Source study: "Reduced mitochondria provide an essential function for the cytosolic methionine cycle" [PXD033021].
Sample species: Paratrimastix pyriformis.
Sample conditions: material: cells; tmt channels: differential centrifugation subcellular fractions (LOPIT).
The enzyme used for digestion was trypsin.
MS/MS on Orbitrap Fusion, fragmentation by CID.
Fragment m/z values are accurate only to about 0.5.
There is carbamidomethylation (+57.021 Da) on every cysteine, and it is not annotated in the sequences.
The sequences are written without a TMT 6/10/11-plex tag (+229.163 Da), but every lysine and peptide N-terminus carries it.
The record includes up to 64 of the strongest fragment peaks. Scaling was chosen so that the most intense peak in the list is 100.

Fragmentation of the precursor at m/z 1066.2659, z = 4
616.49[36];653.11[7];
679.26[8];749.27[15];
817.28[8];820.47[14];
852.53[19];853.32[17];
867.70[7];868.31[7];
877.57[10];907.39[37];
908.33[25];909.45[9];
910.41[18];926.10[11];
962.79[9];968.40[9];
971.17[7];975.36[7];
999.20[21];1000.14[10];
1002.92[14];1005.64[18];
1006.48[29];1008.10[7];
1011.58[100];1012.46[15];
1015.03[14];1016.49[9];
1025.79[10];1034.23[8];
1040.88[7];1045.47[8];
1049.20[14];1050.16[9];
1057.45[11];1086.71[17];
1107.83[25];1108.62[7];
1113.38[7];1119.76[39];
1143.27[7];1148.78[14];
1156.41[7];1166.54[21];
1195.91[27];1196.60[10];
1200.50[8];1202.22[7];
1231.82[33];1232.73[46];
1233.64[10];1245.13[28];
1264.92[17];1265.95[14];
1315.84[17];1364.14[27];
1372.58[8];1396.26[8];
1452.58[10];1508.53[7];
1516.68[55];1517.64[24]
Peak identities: 749.27: y6+; 820.47: y7+; 907.39: y8+; 1006.48: y9+; 1231.82: y12+; 616.49: y12++; 817.28: y15++; 1005.64: b7+; 852.53: b13++; 926.10: b14++; 1107.83: b17++; 1200.50: b19++; 1264.92: b20++; 1452.58: b23++; 1516.68: b24++; 1011.58: b24+++; 908.33: y8+ isotope
Top candidate: HDVVVPEGEYHIVFFTDGQETCNQPGAVSAAFDQLR (fairly high)
Modifications: only the fixed ones
Matched intensity: 43%
Bond coverage: 13 of 35
Source protein: VWFA domain-containing protein (PAPYR_6482, A0ABQ8UMG1)
Position in protein: 121-156
Precursor neutral mass: 4261.034 Da